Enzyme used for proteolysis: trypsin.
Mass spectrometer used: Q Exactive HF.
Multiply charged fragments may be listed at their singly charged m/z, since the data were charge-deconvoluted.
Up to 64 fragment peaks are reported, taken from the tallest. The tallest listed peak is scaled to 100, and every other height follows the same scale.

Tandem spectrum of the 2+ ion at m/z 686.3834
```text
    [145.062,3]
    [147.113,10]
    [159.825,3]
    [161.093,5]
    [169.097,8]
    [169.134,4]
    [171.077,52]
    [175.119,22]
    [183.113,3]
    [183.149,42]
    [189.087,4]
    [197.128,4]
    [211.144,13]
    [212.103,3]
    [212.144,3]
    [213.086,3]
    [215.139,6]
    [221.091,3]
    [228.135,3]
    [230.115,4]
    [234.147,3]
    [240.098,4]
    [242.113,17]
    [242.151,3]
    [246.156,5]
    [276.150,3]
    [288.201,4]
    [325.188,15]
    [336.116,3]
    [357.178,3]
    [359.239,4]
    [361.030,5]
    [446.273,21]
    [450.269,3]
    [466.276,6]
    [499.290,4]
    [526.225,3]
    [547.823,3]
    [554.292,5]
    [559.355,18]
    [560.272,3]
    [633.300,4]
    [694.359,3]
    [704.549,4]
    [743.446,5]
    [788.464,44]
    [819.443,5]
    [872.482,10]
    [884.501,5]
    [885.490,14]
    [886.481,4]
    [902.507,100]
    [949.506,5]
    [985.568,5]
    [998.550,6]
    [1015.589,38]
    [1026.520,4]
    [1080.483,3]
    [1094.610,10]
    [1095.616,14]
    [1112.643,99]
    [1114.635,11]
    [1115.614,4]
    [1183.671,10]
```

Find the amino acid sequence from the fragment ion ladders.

In neutral form, the 2+ precursor at m/z 686.3834 has a mass of 1370.752 Da.

For the y series, read from the C-terminus and start from water plus a proton (19.018):
y1 175.119: +156.101 = R
y2 288.201: +113.082 = L/I
y3 359.239: +71.038 = A
y4 446.273: +87.034 = S
y5 559.355: +113.082 = L/I
y7 788.464: +229.109 = a gap that could be Q + T
y8 902.507: +114.043 = N
y9 1015.589: +113.082 = L/I
y10 1112.643: +97.054 = P
y11 1183.671: +71.028 = A
Final y -> MH+: 188.09 = a gap that could be S + T

b series from the N-terminal end, starting value H+ (1.007):
b2 189.087: +188.080 = a gap that could be G + M, or S + T
b4 357.178: +168.091 = a gap that could be A + P

So far the sequence reads [188.080]APLN[229.109]LSALR, with masses in place of the unread parts. L stands for leucine or isoleucine, which have the same mass.

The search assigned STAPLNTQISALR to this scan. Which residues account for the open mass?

188.080 Da is ST, whose residues add up to 188.080.
229.109 Da is TQ, whose residues add up to 229.106.
The whole peptide comes to 1370.752 Da, against 1370.752 measured.

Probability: 99%
Labelled peaks:
- 161.093: a2
- 169.097: internal AP
- 171.077: b2-18
- 175.119: y1
- 183.149: internal PL-28
- 189.087: b2
- 211.144: internal PL
- 212.103: internal TQ-18
- 228.135: internal LN
- 230.115: internal TQ
- 242.113: b3-18
- 242.151: internal QI
- 288.201: y2
- 325.188: internal PLN
- 357.178: b4
- 359.239: y3
- 446.273: y4
- 499.290: y9-18^2+
- 547.823: y10-18^2+
- 554.292: internal PLNTQ
- 559.355: y5
- 788.464: y7
- 884.501: y8-18
- 902.507: y8
- 1015.589: y9
- 1095.616: y10-17
- 1112.643: y10
- 1183.671: y11